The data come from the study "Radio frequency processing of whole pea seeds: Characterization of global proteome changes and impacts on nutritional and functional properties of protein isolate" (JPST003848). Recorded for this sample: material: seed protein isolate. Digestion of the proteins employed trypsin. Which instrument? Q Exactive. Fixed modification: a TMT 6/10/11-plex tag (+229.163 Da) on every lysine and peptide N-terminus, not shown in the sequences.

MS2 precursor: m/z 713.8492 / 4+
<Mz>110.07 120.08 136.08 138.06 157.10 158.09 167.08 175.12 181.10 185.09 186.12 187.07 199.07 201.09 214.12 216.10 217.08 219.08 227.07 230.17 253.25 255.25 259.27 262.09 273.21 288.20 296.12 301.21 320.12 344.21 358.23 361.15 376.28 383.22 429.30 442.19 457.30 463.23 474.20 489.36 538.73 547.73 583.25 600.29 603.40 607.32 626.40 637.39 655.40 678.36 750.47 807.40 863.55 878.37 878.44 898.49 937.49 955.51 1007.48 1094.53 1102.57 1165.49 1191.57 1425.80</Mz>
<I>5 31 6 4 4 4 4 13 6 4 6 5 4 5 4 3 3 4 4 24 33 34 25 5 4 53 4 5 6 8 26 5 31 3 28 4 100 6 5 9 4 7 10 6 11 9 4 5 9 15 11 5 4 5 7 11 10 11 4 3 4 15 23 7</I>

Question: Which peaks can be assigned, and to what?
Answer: {"b3": 457.30, "y2": 288.20, "immonium F": 120.08, "a3": 429.30, "b2": 358.23, "whole tag": 230.17, "y11": 1191.57, "y6": 678.36, "y1": 175.12, "b8": 955.51, "b7": 898.49, "b8-H2O": 937.49, "y5": 607.32, "b5": 655.40, "y8": 878.44, "internal NV-CO": 186.12, "internal DGF": 320.12, "internal M[Oxidation]N": 262.09, "b1": 301.21, "internal M[Oxidation]NV": 361.15, "internal EA": 201.09, "b5-H2O": 637.39, "y7": 807.40, "internal PS": 185.09, "y9": 1007.48, "a1": 273.21, "internal PTQD": 442.19, "y1-NH3": 158.09, "internal GV": 157.10, "internal AM[Oxidation]": 219.08, "internal PS-H2O": 167.08, "internal NV": 214.12, "internal SE-H2O": 199.07, "b9": 1102.57, "internal SE": 217.08}

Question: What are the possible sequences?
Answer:
* AGVPTQDGFAM[Oxidation]NVQPSEAEAGFDLR	99%

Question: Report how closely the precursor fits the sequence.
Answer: The m/z should be 713.8485 in theory, so the error is +1.0 ppm.